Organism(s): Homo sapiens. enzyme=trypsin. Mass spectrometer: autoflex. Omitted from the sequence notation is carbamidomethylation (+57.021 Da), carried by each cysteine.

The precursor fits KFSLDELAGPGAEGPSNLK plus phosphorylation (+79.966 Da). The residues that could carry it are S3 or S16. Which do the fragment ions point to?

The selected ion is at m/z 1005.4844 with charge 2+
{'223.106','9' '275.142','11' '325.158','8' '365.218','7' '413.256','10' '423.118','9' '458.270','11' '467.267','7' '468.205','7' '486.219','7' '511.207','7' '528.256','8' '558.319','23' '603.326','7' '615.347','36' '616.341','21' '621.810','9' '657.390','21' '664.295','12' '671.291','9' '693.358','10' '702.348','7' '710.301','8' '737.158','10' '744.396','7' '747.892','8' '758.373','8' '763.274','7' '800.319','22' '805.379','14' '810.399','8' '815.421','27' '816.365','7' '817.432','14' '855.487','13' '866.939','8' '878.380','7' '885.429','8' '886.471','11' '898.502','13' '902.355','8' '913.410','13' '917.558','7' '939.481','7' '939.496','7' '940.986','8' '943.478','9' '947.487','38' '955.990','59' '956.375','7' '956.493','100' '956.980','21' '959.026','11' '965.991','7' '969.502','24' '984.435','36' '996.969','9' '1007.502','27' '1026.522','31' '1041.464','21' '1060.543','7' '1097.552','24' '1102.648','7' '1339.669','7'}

The observation of y6 at 615.347, b8 at 984.435 and y11 at 1026.522 is consistent with S3 and inconsistent with S16. Localized to S3: KFS(ph)LDELAGPGAEGPSNLK.

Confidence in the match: very high
Peak labels:
458.270 b4-H3PO4
558.319 y5
615.347 y6
671.291 b5
702.348 b6-H3PO4
744.396 y7
800.319 b6
815.421 y8
886.471 b8-H3PO4
913.410 b7
943.478 b9-H3PO4
956.493 prec-H3PO4^2+
969.502 y10
984.435 b8
996.969 prec-NH3^2+
1026.522 y11
1041.464 b9
1097.552 y12
1339.669 y14